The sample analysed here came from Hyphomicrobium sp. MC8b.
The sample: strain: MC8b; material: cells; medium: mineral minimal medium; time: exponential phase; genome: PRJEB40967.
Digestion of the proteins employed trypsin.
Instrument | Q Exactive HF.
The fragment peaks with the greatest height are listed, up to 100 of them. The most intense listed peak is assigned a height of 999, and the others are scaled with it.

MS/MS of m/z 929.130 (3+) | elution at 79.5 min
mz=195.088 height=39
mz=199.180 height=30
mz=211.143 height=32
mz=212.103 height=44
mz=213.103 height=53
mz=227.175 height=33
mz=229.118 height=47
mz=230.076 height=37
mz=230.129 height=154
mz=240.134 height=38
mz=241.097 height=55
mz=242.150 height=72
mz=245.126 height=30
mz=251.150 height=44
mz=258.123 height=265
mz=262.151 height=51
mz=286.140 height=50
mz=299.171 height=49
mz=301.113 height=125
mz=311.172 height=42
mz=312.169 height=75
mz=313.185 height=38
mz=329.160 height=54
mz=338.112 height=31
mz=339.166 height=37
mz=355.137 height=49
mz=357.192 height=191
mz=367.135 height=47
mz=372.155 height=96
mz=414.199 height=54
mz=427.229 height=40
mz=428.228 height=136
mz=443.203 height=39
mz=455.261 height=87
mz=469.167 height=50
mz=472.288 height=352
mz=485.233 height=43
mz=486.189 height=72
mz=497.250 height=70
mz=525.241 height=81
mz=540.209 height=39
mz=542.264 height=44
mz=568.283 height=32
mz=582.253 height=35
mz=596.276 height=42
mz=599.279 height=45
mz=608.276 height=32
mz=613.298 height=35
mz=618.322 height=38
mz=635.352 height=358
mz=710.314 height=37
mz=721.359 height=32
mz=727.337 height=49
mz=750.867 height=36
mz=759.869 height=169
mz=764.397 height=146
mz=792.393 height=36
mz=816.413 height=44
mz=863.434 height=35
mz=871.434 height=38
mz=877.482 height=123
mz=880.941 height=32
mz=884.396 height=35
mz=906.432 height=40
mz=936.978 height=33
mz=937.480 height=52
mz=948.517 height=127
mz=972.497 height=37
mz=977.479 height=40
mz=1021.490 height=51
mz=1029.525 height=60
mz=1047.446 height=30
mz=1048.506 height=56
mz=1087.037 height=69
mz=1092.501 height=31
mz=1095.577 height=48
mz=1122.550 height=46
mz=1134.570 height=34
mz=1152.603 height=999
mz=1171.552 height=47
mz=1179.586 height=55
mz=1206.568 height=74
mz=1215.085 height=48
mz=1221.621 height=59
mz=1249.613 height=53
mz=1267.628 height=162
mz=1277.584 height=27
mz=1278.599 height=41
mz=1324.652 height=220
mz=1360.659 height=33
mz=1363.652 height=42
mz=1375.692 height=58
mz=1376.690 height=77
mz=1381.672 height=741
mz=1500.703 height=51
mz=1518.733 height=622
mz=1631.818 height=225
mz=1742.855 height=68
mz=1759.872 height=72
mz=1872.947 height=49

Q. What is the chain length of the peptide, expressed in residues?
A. 26 residues.

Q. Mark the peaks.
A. int(HG) (195.088), int(PI) (211.143), int(DN) (230.076), int(AW-CO) (230.129), int(LQ) (242.150), y2-NH3+ (245.126), int(IH) (251.150), int(AW) (258.123), y2+ (262.151), int(NAL) (299.171), int(NAD) (301.113), int(ALQ) (313.185), int(AWA) (329.160), b3+ (357.192), int(HGGN(+0.98)) (367.135), int(DNAL) (414.199), int(NALQ) (427.229), b4+ (428.228), int(AWAN) (443.203), y4-NH3+ (455.261), y4+ (472.288), b5-NH3+ (525.241), b5+ (542.264), y10-NH3++ (568.283), b6-NH3+ (596.276), b6+ (613.298), y5-NH3+ (618.322), y5+ (635.352), b7-H2O+ (710.314), b15-H2O++ (750.867), b15++ (759.869), y6+ (764.397), y15++ (816.413), y16-H2O++ (871.434), y7+ (877.482), y17++ (936.978), y17++ isotope (937.480), y8+ (948.517), y18++ (972.497), y19++ (1029.525), y20++ (1087.037), y9+ (1095.577), y21++ (1122.550), y10+ (1152.603), y22++ (1179.586), y23-NH3++ (1206.568), y23++ (1215.085), b12-H2O+ (1249.613), b12+ (1267.628), y12+ (1324.652), y13-H2O+ (1363.652), y13+ (1381.672), y14-H2O+ (1500.703), b15+ (1518.733), y15+ (1631.818), y16-NH3+ (1742.855), y16+ (1759.872), y17+ (1872.947)

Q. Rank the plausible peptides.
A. VAWANADNALQIHGGN(+0.98)GFALEYPISR (99%)

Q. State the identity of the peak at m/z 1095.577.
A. m/z 1095.577 = y9+; the last 9 residues (FALEYPISR), charge 1+.